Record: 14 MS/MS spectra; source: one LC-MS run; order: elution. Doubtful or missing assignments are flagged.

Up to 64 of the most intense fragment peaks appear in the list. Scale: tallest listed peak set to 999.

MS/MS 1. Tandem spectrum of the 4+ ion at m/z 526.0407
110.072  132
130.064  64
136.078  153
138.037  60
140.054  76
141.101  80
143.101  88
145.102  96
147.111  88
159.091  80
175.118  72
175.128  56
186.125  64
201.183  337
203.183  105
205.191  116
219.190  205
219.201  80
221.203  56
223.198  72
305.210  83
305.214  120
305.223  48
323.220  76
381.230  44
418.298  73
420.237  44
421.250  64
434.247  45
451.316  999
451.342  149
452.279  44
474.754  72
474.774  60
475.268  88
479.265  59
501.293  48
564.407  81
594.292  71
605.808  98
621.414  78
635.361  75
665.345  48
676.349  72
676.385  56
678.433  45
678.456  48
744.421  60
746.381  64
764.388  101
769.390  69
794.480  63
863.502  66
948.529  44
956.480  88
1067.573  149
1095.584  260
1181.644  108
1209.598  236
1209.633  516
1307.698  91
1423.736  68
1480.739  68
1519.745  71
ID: [iTRAQ8plex]-GRPEFGFNVN[Deamidated]GGLK[iTRAQ8plex], 0.65 or [iTRAQ8plex]-GRPEFGFN[Deamidated]VNGGLK[iTRAQ8plex], 0.35
The fragments leave the site open.
Assignments (best match): intact tag at 305.214, y1 at 451.316, y2 at 564.407, y3 at 621.414, y4 at 678.456, b4 at 744.421, b12++ at 769.390, b6 at 948.529, b7 at 1095.584, a8 at 1181.644, b8 at 1209.633, b10 at 1423.736, b11 at 1480.739, b12-H2O at 1519.745

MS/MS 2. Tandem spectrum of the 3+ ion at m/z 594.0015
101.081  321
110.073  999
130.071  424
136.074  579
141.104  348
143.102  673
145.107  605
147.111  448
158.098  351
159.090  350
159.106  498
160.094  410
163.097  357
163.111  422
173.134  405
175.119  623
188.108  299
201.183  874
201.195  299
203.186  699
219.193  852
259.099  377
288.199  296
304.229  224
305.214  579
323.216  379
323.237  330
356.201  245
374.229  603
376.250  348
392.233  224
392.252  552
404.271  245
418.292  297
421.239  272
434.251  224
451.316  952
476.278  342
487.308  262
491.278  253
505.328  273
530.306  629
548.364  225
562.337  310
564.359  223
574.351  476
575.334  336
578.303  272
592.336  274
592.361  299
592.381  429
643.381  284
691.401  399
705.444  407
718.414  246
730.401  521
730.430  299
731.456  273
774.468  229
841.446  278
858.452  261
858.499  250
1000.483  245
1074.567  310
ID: [iTRAQ8plex]-SLSLSEQSINQLR isolated at M+1, 0.99
Formula: C68[13C]7H131N22[15N]O26; Explained intensity: 23%; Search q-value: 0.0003
Assignments: y1 at 175.119, y2 at 288.199, intact tag at 305.214, b1 at 392.252, b2 at 505.328, y4 at 530.306, a3 at 564.359, b3-H2O at 574.351, b3 at 592.361, y5 at 643.381, b4 at 705.444, y6 at 730.430, b5-H2O at 774.468, y7-NH3 at 841.446, y9 at 1074.567

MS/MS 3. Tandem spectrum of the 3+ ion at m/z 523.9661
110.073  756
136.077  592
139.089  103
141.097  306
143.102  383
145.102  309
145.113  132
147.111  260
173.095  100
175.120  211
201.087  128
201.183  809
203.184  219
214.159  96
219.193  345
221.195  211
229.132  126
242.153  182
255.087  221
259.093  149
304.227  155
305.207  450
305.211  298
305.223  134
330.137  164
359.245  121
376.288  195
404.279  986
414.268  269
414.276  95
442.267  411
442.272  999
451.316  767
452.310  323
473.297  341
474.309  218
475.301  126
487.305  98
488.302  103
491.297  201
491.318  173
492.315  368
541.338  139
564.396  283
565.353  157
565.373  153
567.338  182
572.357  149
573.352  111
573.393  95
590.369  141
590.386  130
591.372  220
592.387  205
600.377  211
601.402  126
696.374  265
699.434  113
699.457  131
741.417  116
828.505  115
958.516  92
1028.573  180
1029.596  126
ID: [iTRAQ8plex]-HVAEEVLQLAR isolated at M+1, 0.99
Formula: C62[13C]7H117N20[15N]O20; Explained intensity: 22%; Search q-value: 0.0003
Assignments: imm(H) at 110.073, y1 at 175.120, y2-NH3 at 229.132, intact tag at 305.211, y3 at 359.245, a1 at 414.276, b1 at 442.272, y4 at 487.305, b2 at 541.338, y5 at 600.377, y6 at 699.457, b4 at 741.417, y7 at 828.505, y9 at 1028.573

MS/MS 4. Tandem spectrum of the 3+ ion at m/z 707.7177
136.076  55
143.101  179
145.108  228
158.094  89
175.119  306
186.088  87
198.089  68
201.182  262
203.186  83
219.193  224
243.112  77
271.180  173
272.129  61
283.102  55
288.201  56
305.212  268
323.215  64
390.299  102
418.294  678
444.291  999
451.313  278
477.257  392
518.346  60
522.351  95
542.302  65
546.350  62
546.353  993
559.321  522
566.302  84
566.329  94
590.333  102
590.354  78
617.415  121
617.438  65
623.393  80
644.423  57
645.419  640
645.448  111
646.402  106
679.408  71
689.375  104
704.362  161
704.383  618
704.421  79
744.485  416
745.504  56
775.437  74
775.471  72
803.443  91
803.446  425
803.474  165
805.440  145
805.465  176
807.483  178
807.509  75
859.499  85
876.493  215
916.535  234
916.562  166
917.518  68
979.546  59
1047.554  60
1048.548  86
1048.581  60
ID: [iTRAQ8plex]-IQVVN[Deamidated]SQGNAVFN[Deamidated]GVLR, 0.30 or [iTRAQ8plex]-IQVVNSQ[Deamidated]GNAVFN[Deamidated]GVLR, 0.25 or [iTRAQ8plex]-IQVVNSQGNAVFN[Deamidated]GVLR isolated at M+1, 0.20 or [iTRAQ8plex]-IQVVNSQGN[Deamidated]AVFN[Deamidated]GVLR, 0.20
Assignments (best match): y1-NH3 at 158.094, y1 at 175.119, internal QG at 186.088, y2-NH3 at 271.180, y2 at 288.201, intact tag at 305.212, a1 at 390.299, b1 at 418.294, y4 at 444.291, b2 at 546.353, y5 at 559.321, b3 at 645.419, b4 at 744.485, y7 at 805.465, y8 at 876.493, y10 at 1047.554

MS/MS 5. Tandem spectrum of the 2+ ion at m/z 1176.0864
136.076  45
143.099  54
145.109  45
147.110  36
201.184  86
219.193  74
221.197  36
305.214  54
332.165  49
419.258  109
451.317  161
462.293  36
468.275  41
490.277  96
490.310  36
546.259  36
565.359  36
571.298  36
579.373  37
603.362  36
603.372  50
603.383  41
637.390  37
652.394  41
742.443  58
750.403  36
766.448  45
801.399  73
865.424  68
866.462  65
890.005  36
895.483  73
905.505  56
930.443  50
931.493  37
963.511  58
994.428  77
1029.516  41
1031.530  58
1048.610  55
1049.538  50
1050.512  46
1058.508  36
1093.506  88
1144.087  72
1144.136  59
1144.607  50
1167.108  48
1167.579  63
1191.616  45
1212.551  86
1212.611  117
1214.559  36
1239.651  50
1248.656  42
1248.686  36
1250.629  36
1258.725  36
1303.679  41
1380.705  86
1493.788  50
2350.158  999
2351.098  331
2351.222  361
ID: [iTRAQ8plex]-NAIYEYFDTNYSNK[iTRAQ8plex] isolated at M+1, 0.55 or [iTRAQ8plex]-NAIYEYFDTN[Deamidated]YSNK[iTRAQ8plex], 0.30 or other, 0.15
The extra dalton could be deamidation or an isotope peak.
Assignments (best match): imm(Y) at 136.076, intact tag at 305.214, b1 at 419.258, y1 at 451.317, a2 at 462.293, y2 at 565.359, b3 at 603.372, y3 at 652.394, b4 at 766.448, b5 at 895.483

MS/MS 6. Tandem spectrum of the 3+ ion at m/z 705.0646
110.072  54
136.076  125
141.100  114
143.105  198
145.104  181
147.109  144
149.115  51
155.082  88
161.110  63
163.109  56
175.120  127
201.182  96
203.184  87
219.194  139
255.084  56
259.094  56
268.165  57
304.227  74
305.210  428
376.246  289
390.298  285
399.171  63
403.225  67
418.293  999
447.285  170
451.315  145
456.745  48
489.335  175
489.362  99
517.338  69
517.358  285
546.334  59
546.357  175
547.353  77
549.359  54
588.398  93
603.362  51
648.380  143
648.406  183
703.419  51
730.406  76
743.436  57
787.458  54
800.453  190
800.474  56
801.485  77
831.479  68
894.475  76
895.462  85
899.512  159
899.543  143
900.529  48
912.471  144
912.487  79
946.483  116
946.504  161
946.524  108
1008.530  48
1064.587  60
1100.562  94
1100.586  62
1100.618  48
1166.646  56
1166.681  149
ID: [iTRAQ8plex]-ALVDQDPGLVGNLLVER isolated at M+1, 0.99
Formula: C86[13C]7H158N25[15N]O29; Explained intensity: 25%; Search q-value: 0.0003
Assignments: y1 at 175.120, intact tag at 305.210, b1 at 376.246, y3 at 403.225, b2 at 489.335, b3 at 588.398, b4 at 703.419, y6 at 743.436, y7 at 800.453, b5 at 831.479, y8 at 899.543, b6 at 946.524, b8 at 1100.586, y11 at 1166.681

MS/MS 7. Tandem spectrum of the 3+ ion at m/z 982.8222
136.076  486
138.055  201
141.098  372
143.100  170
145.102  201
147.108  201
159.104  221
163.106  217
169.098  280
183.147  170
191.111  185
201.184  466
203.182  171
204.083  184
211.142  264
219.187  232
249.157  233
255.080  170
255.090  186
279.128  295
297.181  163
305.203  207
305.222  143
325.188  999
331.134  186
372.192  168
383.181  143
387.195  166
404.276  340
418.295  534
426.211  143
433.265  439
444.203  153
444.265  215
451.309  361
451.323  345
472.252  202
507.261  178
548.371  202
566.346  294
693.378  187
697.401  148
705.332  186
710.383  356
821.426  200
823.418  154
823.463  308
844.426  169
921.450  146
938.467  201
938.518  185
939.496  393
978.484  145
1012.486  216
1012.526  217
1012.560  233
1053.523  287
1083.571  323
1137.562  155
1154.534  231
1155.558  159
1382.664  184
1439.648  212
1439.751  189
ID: unknown

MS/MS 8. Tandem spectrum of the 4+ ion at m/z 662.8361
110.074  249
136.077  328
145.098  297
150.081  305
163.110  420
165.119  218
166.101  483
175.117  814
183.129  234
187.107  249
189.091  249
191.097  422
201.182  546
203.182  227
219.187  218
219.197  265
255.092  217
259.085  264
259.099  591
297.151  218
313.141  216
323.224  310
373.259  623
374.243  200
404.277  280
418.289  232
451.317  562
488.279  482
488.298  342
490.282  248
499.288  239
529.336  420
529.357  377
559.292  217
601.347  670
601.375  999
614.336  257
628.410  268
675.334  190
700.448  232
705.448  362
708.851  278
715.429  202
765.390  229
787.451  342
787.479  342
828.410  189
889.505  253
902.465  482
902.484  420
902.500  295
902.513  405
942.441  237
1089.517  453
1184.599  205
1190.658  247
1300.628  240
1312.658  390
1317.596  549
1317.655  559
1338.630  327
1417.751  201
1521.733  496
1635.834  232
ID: [iTRAQ8plex]-DGHVN[Deamidated]NFLDVLDDSSSVGALLR, 0.80 or [iTRAQ8plex]-DGHVNN[Deamidated]FLDVLDDSSSVGALLR, 0.05 or other, 0.15
The fragments leave the site open.
Assignments (best match): imm(H) at 110.074, y1 at 175.117, y5 at 529.336, y6 at 628.410, b10++ at 708.851, y7 at 715.429, b11++ at 765.390, b5 at 828.410, y9 at 889.505, y17-NH3++ at 902.465, b6 at 942.441, b7 at 1089.517, b8-H2O at 1184.599

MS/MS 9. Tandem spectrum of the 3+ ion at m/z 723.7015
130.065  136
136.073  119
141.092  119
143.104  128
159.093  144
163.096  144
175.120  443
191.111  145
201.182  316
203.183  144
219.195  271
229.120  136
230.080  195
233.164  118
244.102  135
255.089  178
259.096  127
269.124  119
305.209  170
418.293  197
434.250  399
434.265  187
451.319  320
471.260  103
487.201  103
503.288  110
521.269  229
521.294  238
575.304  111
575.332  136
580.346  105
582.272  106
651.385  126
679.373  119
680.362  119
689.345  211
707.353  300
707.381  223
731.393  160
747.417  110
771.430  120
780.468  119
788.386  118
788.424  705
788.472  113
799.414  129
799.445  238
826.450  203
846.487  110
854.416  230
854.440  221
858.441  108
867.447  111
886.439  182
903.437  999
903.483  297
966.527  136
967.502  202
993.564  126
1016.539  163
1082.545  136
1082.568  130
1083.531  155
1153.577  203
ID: [iTRAQ8plex]-ESWFLDALN[Deamidated]GGVSALER, 0.99
Formula: C90[13C]7H149N24[15N]O31; Explained intensity: 43%; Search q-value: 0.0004
Assignments: imm(W) at 159.093, y1 at 175.120, intact tag at 305.209, b1 at 434.250, y4-NH3 at 471.260, b2 at 521.294, y5 at 575.304, a3 at 679.373, b3-H2O at 689.345, b3 at 707.353, y7 at 731.393, y8 at 788.424, b4 at 854.440, y9-NH3 at 886.439, y9 at 903.437, b5 at 967.502, y10 at 1016.539, b6 at 1082.545, b7 at 1153.577

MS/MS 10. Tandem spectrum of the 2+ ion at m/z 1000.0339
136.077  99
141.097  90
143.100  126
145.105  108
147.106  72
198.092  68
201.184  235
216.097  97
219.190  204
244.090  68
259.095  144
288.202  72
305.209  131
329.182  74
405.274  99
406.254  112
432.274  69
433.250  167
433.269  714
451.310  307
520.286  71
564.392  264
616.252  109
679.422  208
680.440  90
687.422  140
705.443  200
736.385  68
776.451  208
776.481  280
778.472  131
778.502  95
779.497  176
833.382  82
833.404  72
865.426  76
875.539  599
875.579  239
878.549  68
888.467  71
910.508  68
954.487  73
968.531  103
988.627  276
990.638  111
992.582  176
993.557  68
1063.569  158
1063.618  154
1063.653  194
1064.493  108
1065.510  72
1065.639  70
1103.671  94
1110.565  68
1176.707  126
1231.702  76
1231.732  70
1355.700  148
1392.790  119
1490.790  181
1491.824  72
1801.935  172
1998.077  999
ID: [iTRAQ8plex]-QPIFVYIPMMGELR isolated at M+1, 0.45 or other, 0.55
Assignments: imm(Y) at 136.077, y2 at 288.202, a1 at 405.274, b1 at 433.269, y7 at 833.404, y11 at 1355.700, parent at 1998.077

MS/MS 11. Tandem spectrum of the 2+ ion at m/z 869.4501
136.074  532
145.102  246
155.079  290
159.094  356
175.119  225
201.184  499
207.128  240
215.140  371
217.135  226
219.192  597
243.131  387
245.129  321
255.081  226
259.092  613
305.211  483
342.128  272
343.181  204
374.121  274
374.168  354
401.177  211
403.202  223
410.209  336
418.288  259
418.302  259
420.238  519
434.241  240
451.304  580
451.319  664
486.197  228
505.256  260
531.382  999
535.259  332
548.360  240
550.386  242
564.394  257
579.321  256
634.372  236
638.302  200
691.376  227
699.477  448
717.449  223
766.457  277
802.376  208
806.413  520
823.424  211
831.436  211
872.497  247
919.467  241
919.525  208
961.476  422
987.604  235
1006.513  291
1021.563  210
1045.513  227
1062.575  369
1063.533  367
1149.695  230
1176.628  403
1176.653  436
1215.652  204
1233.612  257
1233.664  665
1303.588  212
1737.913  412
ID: [iTRAQ8plex]-DLTGDISGLGPFEL, 0.35 or [iTRAQ8plex]-DLTGDISGLGPFEI, 0.35 or other, 0.30
Leucine and isoleucine cannot be told apart here.
Assignments (best match): y2-H2O at 243.131, intact tag at 305.211, b1 at 420.238, y4 at 505.256, b3 at 634.372, b5 at 806.413, b9 at 1176.653, b10-H2O at 1215.652, b10 at 1233.664, parent at 1737.913

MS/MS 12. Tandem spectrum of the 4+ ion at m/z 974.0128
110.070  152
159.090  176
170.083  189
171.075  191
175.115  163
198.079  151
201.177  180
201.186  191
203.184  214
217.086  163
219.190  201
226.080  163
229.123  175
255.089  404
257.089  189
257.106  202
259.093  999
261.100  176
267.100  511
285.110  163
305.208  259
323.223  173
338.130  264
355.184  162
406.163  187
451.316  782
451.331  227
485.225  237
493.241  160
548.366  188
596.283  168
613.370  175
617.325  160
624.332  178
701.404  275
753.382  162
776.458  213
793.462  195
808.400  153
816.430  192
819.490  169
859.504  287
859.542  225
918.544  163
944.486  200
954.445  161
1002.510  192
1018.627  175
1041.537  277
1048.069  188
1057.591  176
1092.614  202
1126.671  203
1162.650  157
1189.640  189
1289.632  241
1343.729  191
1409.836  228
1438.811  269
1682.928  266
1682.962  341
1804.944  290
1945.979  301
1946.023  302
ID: [iTRAQ8plex]-SLTNVVVLGGGHLMPADQPVNAQTMIQDWVLQR isolated at M+1, 0.75 or [iTRAQ8plex]-SLTNVVVLGGGHLMPADQPVN[Deamidated]AQTMIQDWVLQR, 0.05 or other, 0.20
The extra dalton could be deamidation or an isotope peak.
Assignments (best match): imm(H) at 110.070, imm(W) at 159.090, y1 at 175.115, intact tag at 305.208, y5 at 701.404, b13++ at 776.458, y6 at 816.430, b5 at 819.490, b6 at 918.544, y7 at 944.486, y8 at 1057.591, y10 at 1289.632, b24-H2O++ at 1343.729, b12 at 1438.811, b14 at 1682.962

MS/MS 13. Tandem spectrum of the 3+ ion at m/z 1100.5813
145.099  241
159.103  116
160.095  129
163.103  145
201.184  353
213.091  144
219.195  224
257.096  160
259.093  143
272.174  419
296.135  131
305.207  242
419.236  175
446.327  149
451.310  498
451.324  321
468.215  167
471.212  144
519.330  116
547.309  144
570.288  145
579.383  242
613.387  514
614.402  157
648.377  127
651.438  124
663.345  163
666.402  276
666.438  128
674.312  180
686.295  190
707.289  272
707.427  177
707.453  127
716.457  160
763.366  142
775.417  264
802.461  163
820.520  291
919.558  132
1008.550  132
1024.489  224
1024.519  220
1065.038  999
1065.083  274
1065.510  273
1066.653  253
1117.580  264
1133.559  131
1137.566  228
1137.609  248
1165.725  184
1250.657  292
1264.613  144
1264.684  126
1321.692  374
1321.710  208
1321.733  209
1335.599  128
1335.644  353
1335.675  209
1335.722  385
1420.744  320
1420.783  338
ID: [iTRAQ8plex]-ITFPGEADEAPDTVTGDIVFVLQQK[iTRAQ8plex] isolated at M+1, 0.80 or other, 0.20
Assignments: y1 at 451.324, y2 at 579.383, b3 at 666.402, y3 at 707.427, b5-H2O at 802.461, y4 at 820.520, y6 at 1066.653, b8-H2O at 1117.580, y7 at 1165.725, b9 at 1264.613, b10 at 1335.675

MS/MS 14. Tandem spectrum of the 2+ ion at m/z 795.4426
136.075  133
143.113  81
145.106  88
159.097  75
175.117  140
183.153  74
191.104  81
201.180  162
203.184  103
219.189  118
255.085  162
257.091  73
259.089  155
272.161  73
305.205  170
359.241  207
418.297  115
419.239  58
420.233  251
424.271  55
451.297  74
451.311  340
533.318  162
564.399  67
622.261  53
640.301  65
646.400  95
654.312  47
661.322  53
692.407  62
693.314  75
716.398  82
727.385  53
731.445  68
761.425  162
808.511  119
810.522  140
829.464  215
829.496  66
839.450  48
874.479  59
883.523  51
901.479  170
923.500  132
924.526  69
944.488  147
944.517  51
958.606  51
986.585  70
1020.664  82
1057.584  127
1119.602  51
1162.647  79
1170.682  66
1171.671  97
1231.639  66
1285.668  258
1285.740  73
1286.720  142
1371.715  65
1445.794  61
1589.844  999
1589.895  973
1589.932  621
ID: [iTRAQ8plex]-DLIN[Deamidated]ILEDAIR, 0.99
Formula: C63[13C]7H120N17[15N]O23; Explained intensity: 32%; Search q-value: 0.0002
Assignments: y1 at 175.117, y3 at 359.241, b1 at 420.233, b2 at 533.318, b3 at 646.400, y6 at 716.398, b4 at 761.425, y7 at 829.464, y8 at 944.517, y9 at 1057.584, y10 at 1170.682, b8 at 1231.639, b9-NH3 at 1285.668, parent at 1589.895

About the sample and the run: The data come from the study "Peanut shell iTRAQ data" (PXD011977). The specimen is from Arachis hypogaea. Recorded for this sample: run type: fraction series; material: shell; extract: high-pH reversed-phase peptide fraction; itraq channels: mixed treatment conditions. The proteins had been digested by trypsin. These spectra were measured on TripleTOF 5600.